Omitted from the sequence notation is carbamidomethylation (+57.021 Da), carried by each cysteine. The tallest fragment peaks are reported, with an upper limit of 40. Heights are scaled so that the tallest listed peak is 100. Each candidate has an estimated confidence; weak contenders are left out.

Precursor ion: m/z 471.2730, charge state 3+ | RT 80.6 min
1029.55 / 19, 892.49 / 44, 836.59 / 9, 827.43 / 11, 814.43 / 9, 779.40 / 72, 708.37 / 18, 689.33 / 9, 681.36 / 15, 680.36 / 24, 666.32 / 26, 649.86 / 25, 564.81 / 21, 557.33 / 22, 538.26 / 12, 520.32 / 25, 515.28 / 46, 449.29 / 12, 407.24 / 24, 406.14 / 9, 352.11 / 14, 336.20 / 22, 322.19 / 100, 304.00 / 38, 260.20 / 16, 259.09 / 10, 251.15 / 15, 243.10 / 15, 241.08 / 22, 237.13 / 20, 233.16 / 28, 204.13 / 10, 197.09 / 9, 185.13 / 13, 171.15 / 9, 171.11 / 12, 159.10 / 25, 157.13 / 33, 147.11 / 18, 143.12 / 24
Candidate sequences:
  IAVVHILQTDFR 99%
Modified residues: none; Chemical formula: C65H106N18O17; Precursor mass error: -0.8 ppm; Backbone bonds with an ion: 9 of 11; Residues the ladder does not order: T9-D10, F11-R12
Assignments:
1029.55 / 19 <y8>, 892.49 / 44 <y7>, 836.59 / 9 <none>, 827.43 / 11 <none>, 814.43 / 9 <none>, 779.40 / 72 <y6>, 708.37 / 18 <none>, 689.33 / 9 <none>, 681.36 / 15 <none>, 680.36 / 24 <none>, 666.32 / 26 <y5>, 649.86 / 25 <y11^2+>, 564.81 / 21 <y9^2+>, 557.33 / 22 <none>, 538.26 / 12 <y4>, 520.32 / 25 <b5>, 515.28 / 46 <y8^2+>, 449.29 / 12 <int. VVHI>, 407.24 / 24 <int. AVVH>, 406.14 / 9 <none>, 352.11 / 14 <none>, 336.20 / 22 <int. VVH>, 322.19 / 100 <y2>, 304.00 / 38 <none>, 260.20 / 16 <none>, 259.09 / 10 <none>, 251.15 / 15 <int. HI>, 243.10 / 15 <none>, 241.08 / 22 <none>, 237.13 / 20 <int. VH>, 233.16 / 28 <none>, 204.13 / 10 <none>, 197.09 / 9 <none>, 185.13 / 13 <b2>, 171.15 / 9 <none>, 171.11 / 12 <int. AV>, 159.10 / 25 <none>, 157.13 / 33 <a2>, 147.11 / 18 <none>, 143.12 / 24 <int. AV-28>

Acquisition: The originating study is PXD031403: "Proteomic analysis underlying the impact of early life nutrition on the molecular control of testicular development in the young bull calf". The sample comes from Bos taurus. Digested with trypsin. Fragmentation was carried out by HCD, with Q Exactive as the instrument.